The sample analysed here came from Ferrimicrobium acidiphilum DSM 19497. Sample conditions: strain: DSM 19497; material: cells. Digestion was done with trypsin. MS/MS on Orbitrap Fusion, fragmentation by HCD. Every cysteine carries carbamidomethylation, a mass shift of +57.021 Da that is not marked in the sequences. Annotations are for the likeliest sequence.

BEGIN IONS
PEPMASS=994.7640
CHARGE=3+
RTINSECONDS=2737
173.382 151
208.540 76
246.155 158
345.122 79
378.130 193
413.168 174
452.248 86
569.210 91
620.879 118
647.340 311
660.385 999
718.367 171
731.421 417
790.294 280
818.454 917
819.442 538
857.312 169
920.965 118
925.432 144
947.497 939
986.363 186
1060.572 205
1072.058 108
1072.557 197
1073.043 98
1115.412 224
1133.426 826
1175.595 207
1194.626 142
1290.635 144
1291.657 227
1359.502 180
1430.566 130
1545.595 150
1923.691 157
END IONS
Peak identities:
| m/z | ion |
|---|---|
| 246.155 | y2 |
| 660.385 | y6 |
| 731.421 | y7 |
| 818.454 | y8 |
| 947.497 | y9 |
| 1060.572 | y10 |
| 1175.595 | y11 |
| 1290.635 | y12 |
| 925.432 | y17++ |
| 857.312 | b7 |
| 986.363 | b8 |
| 1133.426 | b9 |
| 1359.502 | b11 |
| 1430.566 | b12 |
| 1545.595 | b13 |
| 1115.412 | b9-H2O |
| 378.130 | internal DFD |
| 413.168 | internal PEAD |
Best candidate: SPFYCSDEFPEADFDDLESAPFAVAR, 99%
PTMs: only the fixed ones
Elemental formula: C134H184N30O46S
Mass error: +0.0 ppm
Matched intensity: 68%
Bonds covered: 14 of 25
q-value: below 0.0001
Protein: DinB superfamily protein (FEAC_18290, A0A0D8FW37)
Organism: Ferrimicrobium acidiphilum